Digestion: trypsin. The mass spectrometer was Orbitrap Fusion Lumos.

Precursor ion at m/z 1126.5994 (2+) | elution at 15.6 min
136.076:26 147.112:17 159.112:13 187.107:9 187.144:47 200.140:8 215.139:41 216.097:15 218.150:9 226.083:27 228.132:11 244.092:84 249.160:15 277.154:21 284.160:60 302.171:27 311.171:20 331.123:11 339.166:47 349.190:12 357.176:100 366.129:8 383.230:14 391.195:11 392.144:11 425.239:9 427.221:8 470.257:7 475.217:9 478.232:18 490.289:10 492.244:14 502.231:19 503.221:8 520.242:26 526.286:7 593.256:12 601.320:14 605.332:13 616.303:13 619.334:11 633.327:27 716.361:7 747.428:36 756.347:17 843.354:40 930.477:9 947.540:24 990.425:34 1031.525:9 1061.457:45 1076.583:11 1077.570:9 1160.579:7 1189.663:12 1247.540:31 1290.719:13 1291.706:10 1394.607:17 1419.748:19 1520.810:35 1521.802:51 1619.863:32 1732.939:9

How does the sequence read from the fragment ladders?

Precursor at m/z 1126.5994 and 2+, hence neutral mass 2251.184 Da.

From a start of water plus a proton (19.018), the y ions read from the C-terminal end:
y1 147.112: +128.094 = K
y? 490.289: +343.177 = residues left unassigned
y? 619.334: +129.045 = E
y? 747.428: +128.094 = K
y? 947.540: +200.112 = a gap that fits L/I + S, or T + V (order open)
y? 1076.583: +129.043 = E
y? 1189.663: +113.080 = L/I
y? 1290.719: +101.056 = T
y? 1419.748: +129.029 = E
y? 1520.810: +101.062 = T
y? 1619.863: +99.053 = V
y? 1732.939: +113.076 = L/I
MH+ minus the last y ion: 519.25 = residues left unassigned

b series, N-terminal residue first, counted from a proton (1.007):
b2 244.092: +243.085 = a gap that fits D + Q, or E + N, or G + W (order open)
b3 357.176: +113.084 = L/I
b4 520.242: +163.066 = Y
b5 633.327: +113.085 = L/I

These singly charged ions give only part of the sequence: {243.085}LYLVTETLE{200.112}KE{343.177}K. L stands for leucine or isoleucine, which have the same mass.

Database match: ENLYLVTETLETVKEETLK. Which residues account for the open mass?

EN weighs 243.086, for the gap of 243.085.
TV weighs 200.116, for the gap of 200.112.
ETL weighs 343.174, for the gap of 343.177.
Total: 2251.184 Da calculated, 2251.184 Da from the precursor.

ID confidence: very strong, 99%
Identified fragments: 136.08 imm(Y), 147.11 y1, 187.14 int TL-CO, 200.14 int NL-CO, 215.14 int TL, 216.10 a2, 226.08 b2-H2O, 228.13 int NL, 244.09 b2, 249.16 int LY-CO, 277.15 int LY, 339.17 b3-H2O, 357.18 b3, 391.20 int NLY, 490.29 y4, 492.24 a4, 502.23 b4-H2O, 503.22 b4-NH3, 520.24 b4, 601.32 y5-H2O, 605.33 a5, 616.30 b5-NH3, 619.33 y5, 633.33 b5, 747.43 y6, 947.54 y8, 1076.58 y9, 1189.66 y10, 1290.72 y11, 1419.75 y12, 1520.81 y13, 1521.80 y13 isotope, 1619.86 y14, 1732.94 y15